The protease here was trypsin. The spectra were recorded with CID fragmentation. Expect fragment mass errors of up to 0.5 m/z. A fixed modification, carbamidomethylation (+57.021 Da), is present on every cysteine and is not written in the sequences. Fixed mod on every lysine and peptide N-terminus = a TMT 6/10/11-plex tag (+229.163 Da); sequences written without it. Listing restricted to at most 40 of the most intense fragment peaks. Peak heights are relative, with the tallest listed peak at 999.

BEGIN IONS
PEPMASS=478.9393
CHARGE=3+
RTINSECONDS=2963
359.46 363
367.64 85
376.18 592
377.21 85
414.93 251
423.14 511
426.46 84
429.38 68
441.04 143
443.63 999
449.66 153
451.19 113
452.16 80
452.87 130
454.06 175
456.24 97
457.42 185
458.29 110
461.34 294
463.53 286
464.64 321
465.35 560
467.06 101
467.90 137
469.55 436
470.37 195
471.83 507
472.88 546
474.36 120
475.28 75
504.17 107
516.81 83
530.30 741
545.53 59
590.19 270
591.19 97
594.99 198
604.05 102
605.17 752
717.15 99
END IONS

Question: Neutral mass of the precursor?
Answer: Using (m/z − 1.00728) × 3, the mass is 1433.796 Da.

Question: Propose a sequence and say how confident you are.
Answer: EMNLQDVK - secure, 98%

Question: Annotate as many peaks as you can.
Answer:
376.18 → y1
590.19 → y3
423.14 → b5++
530.30 → b7++
471.83 → b6-H2O++
359.46 → b4++ or y4++
377.21 → y1 isotope
591.19 → y3 isotope

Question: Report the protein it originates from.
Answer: Exocyst complex component 4 (Exoc4, O35382), residues 258 to 265.

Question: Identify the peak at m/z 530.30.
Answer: m/z 530.30 is labelled b7++, which refers to the first 7 residues (EMNLQDV), charge 2+.

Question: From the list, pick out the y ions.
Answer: y1 and y3.

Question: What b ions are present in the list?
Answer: b5 and b7.